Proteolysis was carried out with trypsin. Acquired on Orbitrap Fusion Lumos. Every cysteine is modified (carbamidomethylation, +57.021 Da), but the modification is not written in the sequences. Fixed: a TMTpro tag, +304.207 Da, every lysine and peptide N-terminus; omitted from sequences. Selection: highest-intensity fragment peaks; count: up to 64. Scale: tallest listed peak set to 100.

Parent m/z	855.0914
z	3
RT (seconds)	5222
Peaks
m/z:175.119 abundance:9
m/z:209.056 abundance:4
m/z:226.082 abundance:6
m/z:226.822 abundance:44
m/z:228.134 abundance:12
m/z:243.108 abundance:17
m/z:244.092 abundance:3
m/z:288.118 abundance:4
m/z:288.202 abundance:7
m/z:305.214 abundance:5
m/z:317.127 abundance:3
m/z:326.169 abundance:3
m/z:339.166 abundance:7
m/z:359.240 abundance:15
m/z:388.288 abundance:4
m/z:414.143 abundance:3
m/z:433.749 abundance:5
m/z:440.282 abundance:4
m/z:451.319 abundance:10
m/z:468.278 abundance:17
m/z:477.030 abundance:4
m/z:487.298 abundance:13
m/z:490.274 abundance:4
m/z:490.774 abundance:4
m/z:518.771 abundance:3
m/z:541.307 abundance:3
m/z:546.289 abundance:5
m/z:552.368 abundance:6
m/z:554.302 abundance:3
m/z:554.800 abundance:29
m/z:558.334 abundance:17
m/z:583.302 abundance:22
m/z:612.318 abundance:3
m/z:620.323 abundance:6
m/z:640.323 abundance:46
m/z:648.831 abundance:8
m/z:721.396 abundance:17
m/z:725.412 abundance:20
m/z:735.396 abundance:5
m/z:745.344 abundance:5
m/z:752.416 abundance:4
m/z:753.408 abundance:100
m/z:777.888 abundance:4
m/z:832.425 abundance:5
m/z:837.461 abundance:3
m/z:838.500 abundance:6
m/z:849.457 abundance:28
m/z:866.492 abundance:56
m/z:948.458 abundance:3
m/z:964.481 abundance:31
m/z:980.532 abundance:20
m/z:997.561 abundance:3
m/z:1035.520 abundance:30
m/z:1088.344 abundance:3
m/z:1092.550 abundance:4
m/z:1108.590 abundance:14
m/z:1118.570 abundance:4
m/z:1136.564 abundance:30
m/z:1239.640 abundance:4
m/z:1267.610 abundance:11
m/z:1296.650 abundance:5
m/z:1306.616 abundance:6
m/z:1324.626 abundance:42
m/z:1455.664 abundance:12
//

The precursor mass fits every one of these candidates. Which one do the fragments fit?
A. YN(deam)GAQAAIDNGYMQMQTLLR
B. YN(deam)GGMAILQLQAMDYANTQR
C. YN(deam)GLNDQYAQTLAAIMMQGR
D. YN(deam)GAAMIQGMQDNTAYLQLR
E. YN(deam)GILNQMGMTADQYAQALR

Answer: E

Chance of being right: 0.99
Fragment annotation: y1 (175.119), y2 (288.202), y3 (359.240), y4 (487.298), y5 (558.334), y6 (721.396), y7 (849.457), y8 (964.481), y9 (1035.520), y10 (1136.564), y11 (1267.610), y12 (1324.626), y13 (1455.664), b1 (468.278), b2 (583.302), b3 (640.323), b4 (753.408), b5 (866.492), b6 (980.532), b7 (1108.590), b8 (1239.640), b9 (1296.650), y5-NH3 (541.307), y7-NH3 (832.425), y12-H2O (1306.616), b4-H2O (735.396), a1 (440.282), a4 (725.412), a5 (838.500), int LN (228.134), int NQ (243.108), int DQ (244.092), int TAD (288.118), int QMG (317.127), intact tag (305.214)